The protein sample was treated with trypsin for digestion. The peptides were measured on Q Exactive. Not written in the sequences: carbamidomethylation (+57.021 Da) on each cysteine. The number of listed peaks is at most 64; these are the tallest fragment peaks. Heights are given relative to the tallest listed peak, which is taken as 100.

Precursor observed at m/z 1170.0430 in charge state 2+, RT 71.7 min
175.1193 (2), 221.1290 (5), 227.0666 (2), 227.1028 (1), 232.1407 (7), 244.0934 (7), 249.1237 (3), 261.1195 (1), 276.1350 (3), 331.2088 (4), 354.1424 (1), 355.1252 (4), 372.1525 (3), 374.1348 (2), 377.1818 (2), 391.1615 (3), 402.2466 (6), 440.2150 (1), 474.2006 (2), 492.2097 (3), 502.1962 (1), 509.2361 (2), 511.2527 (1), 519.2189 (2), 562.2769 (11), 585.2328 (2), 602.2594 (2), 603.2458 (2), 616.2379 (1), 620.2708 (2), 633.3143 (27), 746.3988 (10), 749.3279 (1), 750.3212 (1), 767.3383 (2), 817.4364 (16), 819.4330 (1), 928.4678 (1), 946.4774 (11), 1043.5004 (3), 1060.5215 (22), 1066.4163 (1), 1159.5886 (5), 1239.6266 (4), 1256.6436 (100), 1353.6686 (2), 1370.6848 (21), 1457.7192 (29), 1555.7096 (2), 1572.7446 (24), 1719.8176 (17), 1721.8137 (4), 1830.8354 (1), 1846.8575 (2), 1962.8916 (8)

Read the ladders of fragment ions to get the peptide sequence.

Converting the precursor at m/z 1170.0430 (2+) to neutral mass gives 2338.071 Da.

Start at 19.018 (water plus a proton) and follow the y series from the C-terminus:
y1 175.1193: +156.1015 = R
y2 232.1407: +57.0214 = G
y3 331.2088: +99.0681 = V
y4 402.2466: +71.0378 = A
y5 562.2769: +160.0303 = C(+57.02)
y6 633.3143: +71.0374 = A
y7 746.3988: +113.0845 = L/I
y8 817.4364: +71.0376 = A
y9 946.4774: +129.0410 = E
y10 1060.5215: +114.0441 = N
y11 1159.5886: +99.0671 = V
y12 1256.6436: +97.0550 = P
y13 1370.6848: +114.0412 = N
y14 1457.7192: +87.0344 = S
y15 1572.7446: +115.0254 = D
y16 1719.8176: +147.0730 = F
y18 1962.8916: +243.0740 = perhaps D + Q, or E + N (order unknown)
Delta mass, final y ion to intact peptide (MH+): 376.19 = a gap, not read here

Series: b; read from: N-terminus; start: a proton (1.007):
b2 249.1237: +248.1164 = perhaps F + T (order unknown)
b3 377.1818: +128.0581 = Q
b4 492.2097: +115.0279 = D
b5 620.2708: +128.0611 = Q
b6 767.3383: +147.0675 = F

Combined: [gap 248.1164]QDQFDSNPVNEALACAVGR. These steps give only the mass of each gap. I and L are not distinguished.

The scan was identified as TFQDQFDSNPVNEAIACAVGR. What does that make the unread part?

248.1164: TF, 248.116 by calculation
Peptide mass: 2338.065 Da (calculated).

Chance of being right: 99%
Assigned peaks: y1 = 175.1193; a2 = 221.1290; y2 = 232.1407; internal QD = 244.0934; b2 = 249.1237; internal FQ = 276.1350; y3 = 331.2088; internal QDQ = 372.1525; b3 = 377.1818; internal FQD = 391.1615; y4 = 402.2466; internal PVNE = 440.2150; b4-H2O = 474.2006; b4 = 492.2097; internal PVNEA = 511.2527; internal FQDQ = 519.2189; y5 = 562.2769; b5-H2O = 602.2594; b5-NH3 = 603.2458; b5 = 620.2708; y6 = 633.3143; y7 = 746.3988; b6-H2O = 749.3279; b6 = 767.3383; y8 = 817.4364; y9-H2O = 928.4678; y9 = 946.4774; y10-NH3 = 1043.5004; y10 = 1060.5215; b9-NH3 = 1066.4163; y11 = 1159.5886; y12-NH3 = 1239.6266; y12 = 1256.6436; y13-NH3 = 1353.6686; y13 = 1370.6848; y14 = 1457.7192; y15-NH3 = 1555.7096; y15 = 1572.7446; y16 = 1719.8176; y17-NH3 = 1830.8354; y18 = 1962.8916